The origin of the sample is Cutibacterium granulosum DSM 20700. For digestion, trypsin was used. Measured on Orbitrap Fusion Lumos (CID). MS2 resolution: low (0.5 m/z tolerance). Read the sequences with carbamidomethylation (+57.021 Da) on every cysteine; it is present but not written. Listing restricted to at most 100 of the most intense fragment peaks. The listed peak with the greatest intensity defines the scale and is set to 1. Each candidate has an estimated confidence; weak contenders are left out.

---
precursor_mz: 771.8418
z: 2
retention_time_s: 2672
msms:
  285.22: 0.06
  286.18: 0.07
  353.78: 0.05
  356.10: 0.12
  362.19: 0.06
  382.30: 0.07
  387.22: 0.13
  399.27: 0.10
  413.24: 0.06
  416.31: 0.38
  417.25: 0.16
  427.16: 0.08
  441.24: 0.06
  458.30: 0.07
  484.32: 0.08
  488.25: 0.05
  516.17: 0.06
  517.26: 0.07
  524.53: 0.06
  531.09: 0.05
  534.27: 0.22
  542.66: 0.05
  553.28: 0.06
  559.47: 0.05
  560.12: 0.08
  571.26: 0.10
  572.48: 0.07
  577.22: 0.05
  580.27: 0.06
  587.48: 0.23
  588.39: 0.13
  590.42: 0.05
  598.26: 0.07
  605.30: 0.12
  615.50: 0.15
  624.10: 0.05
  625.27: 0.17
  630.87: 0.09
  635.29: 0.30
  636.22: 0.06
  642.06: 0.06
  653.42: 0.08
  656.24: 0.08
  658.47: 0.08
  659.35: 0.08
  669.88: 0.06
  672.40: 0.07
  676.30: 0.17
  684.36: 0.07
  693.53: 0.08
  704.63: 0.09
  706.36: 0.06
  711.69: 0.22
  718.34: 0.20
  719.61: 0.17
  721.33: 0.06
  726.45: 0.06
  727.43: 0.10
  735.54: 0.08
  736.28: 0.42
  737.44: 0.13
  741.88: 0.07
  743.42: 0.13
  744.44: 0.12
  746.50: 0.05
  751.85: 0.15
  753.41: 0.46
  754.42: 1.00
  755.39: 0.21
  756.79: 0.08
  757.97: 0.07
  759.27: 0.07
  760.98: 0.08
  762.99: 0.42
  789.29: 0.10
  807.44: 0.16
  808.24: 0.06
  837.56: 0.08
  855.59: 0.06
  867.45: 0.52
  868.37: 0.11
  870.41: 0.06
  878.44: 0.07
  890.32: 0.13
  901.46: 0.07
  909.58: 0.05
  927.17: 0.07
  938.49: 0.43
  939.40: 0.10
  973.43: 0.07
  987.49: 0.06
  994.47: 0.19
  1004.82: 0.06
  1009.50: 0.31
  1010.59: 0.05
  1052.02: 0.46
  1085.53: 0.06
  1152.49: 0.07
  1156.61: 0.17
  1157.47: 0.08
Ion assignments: 635.29 [y5]; 736.28 [y6 +T]; 867.45 [y7 +M]; 938.49 [y8 +A]; 1009.50 [y9 +A]; 1156.61 [y10 +F]; 387.22 [b4]; 534.27 [b5 +F]; 605.30 [b6 +A]; 676.30 [b7 +A]; 807.44 [b8 +M]; 1152.49 [b11 +TDE]; 718.34 [y6-H2O]; 658.47 [b7-H2O]; 762.99 [precursor-H2O²⁺]; 636.22 [y5+i]; 737.44 [y6+i]; 868.37 [y7+i]; 939.40 [y8+i]; 1010.59 [y9+i]; 1157.47 [y10+i]
Top candidate: VDATFAAMTDESER, very strong, 99%
Modifications: none
Elemental formula: C63H99N17O26S
Monoisotopic mass: 1541.6668 Da
Precursor error: +1.5 ppm
Explained intensity: 33%
Cleavages seen: 7 of 13
Neutral mass: 1541.669 Da